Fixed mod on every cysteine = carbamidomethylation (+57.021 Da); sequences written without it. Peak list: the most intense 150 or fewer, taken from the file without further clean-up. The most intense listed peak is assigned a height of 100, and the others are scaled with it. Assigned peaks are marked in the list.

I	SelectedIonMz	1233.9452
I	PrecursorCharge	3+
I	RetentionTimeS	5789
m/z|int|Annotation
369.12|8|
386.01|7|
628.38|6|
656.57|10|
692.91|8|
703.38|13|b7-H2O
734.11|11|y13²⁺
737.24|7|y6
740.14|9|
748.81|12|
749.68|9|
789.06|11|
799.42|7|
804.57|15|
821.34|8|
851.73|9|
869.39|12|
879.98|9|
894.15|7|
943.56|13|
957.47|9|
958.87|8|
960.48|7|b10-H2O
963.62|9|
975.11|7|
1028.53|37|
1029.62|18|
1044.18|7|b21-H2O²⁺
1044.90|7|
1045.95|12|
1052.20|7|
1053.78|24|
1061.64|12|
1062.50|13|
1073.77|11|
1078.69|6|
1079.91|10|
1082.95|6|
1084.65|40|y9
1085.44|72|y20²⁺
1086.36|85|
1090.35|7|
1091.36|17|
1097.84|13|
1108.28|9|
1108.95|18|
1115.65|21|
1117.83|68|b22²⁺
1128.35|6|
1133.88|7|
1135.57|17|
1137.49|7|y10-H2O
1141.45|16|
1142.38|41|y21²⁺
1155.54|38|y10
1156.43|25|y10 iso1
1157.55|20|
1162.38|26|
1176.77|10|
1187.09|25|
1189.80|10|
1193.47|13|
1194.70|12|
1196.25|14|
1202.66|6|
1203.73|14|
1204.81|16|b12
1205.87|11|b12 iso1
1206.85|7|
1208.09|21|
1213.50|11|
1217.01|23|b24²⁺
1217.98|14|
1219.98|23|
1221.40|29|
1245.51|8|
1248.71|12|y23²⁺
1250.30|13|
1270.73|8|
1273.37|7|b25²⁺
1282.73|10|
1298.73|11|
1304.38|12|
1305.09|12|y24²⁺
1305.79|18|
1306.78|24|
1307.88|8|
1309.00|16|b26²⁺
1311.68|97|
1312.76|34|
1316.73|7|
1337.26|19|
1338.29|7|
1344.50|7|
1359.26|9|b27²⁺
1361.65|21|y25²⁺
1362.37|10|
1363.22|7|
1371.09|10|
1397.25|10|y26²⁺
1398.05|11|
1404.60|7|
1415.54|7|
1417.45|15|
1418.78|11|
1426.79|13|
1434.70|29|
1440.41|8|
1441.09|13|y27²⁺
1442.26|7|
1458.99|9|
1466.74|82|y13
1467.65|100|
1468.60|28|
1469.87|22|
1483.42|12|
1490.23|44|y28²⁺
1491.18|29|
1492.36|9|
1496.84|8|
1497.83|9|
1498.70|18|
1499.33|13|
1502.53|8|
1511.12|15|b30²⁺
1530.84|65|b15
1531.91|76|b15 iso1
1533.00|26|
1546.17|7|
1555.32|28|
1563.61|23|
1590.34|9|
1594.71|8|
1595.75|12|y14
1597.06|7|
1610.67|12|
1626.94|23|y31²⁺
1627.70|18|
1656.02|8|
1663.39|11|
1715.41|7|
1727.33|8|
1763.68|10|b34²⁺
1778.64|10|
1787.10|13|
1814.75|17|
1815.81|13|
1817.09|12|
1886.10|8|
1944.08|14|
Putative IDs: {"FTQAGSEVSALLGRIPSAVGYQ(+0.98)PTLATDMGTM(+15.99)QER": "likely", "FTQAGSEVSALLGR(+0.98)IPSAVGYQPTLATDMGTM(+15.99)QER": "long shot"}
Precursor neutral mass: 3698.814 Da

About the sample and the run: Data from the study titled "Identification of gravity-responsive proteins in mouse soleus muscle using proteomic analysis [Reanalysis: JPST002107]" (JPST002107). The sample under study is from Mus musculus. Digest: trypsin. Spectra were recorded on LTQ Orbitrap Elite using CID fragmentation. Fragment masses are of low resolution, good to about 0.5 m/z.